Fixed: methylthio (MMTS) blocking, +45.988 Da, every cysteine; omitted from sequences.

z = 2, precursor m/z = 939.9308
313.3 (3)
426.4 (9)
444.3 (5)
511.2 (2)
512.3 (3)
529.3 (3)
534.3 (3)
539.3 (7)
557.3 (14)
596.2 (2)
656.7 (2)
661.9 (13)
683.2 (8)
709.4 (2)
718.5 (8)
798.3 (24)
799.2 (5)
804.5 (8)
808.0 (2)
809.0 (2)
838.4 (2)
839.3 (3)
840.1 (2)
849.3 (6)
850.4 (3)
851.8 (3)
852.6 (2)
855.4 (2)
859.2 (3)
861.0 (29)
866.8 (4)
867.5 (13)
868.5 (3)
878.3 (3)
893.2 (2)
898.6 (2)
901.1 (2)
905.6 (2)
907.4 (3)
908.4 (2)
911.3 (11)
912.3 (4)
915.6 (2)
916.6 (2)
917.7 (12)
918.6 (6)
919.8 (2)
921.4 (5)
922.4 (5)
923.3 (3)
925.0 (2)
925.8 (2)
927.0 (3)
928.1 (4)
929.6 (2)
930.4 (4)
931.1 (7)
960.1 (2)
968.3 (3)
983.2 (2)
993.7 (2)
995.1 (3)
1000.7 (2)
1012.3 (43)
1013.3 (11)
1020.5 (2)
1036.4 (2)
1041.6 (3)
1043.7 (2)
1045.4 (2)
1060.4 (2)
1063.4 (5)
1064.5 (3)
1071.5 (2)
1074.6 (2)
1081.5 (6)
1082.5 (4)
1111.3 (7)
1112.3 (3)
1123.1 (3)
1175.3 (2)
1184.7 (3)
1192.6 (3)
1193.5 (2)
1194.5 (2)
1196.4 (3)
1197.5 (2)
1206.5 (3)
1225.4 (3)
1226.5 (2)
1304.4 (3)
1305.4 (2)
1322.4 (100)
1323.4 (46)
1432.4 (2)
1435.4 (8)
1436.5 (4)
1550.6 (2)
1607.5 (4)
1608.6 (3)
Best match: SAIGDLPNVTIDCSGNEK
Estimated probability: 99%
Runners-up: none close
PTMs: only the fixed ones
Error: -1.5 ppm
Matched intensity: 68%
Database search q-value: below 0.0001
Protein: Sorbitol dehydrogenase (BEMITA_LOCUS7725, A0A9P0AB85)
Residues: 235-252
Protein's organism: Bemisia tabaci
Order not fixed by the main ion series: S1-A2, S14-K18
Fragment matches:
- 444.3: b5
- 529.3: a6
- 534.3: y5
- 539.3: b6-H2O
- 557.3: b6
- 661.9: y12²⁺
- 683.2: y6
- 718.5: y13²⁺
- 798.3: y7
- 799.2: y7+i
- 804.5: y15²⁺
- 849.3: b9-H2O
- 861.0: y16²⁺
- 867.5: b9
- 868.5: b9+i
- 911.3: y8
- 912.3: y8+i
- 968.3: b10
- 1012.3: y9
- 1013.3: y9+i
- 1063.4: b11-H2O
- 1081.5: b11
- 1082.5: b11+i
- 1111.3: y10
- 1112.3: y10+i
- 1196.4: b12
- 1197.5: b12+i
- 1225.4: y11
- 1226.5: y11+i
- 1322.4: y12
- 1323.4: y12+i
- 1435.4: y13
- 1436.5: y13+i
- 1550.6: y14

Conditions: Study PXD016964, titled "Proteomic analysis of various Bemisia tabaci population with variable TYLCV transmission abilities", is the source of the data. The sample derives from Bemisia tabaci. Sample conditions: material: whole adult insects; medium: cotton seedlings. Digest: trypsin. Measured on LTQ Orbitrap Velos. Fragment m/z values are accurate only to about 0.5.